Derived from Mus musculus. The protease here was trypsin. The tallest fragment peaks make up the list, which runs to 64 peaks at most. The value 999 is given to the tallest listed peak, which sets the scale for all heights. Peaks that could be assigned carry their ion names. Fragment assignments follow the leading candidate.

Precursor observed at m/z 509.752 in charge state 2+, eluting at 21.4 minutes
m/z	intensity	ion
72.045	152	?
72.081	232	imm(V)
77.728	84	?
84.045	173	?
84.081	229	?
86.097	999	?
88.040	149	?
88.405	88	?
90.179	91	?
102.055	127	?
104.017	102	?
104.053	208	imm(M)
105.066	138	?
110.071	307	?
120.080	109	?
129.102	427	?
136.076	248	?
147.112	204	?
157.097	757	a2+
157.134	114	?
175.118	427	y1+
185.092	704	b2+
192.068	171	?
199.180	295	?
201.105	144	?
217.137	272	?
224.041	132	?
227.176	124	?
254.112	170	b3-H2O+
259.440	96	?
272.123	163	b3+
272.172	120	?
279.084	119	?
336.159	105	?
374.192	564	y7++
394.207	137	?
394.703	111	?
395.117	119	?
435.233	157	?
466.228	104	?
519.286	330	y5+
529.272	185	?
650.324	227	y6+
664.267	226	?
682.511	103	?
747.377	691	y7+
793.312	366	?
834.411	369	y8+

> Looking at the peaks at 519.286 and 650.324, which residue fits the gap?
Gap: 131.038 | Match: methionine (M) | Residue mass: 131.040

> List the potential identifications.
{"SPSPMGTSVR": "confident"}